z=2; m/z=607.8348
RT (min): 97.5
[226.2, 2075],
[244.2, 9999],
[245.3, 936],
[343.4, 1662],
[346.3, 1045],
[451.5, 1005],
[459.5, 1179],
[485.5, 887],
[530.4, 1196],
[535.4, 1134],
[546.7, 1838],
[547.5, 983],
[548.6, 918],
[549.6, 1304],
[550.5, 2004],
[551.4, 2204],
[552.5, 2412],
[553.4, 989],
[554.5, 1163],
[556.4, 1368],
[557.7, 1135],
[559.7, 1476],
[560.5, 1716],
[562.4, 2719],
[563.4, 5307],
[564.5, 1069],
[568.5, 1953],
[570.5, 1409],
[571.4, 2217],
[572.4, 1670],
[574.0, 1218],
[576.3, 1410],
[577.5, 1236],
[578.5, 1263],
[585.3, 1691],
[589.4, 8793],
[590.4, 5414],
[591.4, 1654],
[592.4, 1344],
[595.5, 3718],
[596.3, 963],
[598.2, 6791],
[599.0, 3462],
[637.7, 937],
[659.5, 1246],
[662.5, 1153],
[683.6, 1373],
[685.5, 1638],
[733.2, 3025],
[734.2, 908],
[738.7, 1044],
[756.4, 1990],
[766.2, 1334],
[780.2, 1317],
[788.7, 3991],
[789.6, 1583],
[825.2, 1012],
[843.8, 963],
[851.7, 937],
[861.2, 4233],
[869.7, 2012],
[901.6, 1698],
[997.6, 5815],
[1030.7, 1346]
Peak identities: 997.6 is b9 | 563.4 is b10^2 | 788.7 is y7 | 551.4 is y10^2 | 869.7 is b8 | 756.4 is b7 | 901.6 is y8 | 685.5 is b6 | 789.6 is y7 iso1 | 556.4 is b5 | 1030.7 is y9 | 659.5 is y6 | 530.4 is y5 | 459.5 is y4 | 346.3 is y3 | 451.5 is y8^2
ID: LAELEEALQKA 99%
Mods: none | Precursor mass error: -0.3 ppm | Protein match: Keratin, type II cytoskeletal 5 (KRT5, P13647) | Order taken from the database: none

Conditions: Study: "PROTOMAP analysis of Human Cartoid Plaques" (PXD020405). This sample is of Homo sapiens origin. Sample details: material: carotid atherosclerotic plaque tissue; clinical group: carotid atherosclerosis; method: SDS-PAGE in-gel tryptic digest, label-free LC-MS/MS; fraction: gel band 8. The proteins underwent trypsin digestion. Tandem mass spectra were obtained by CID. Fragment tolerance: 0.5 m/z.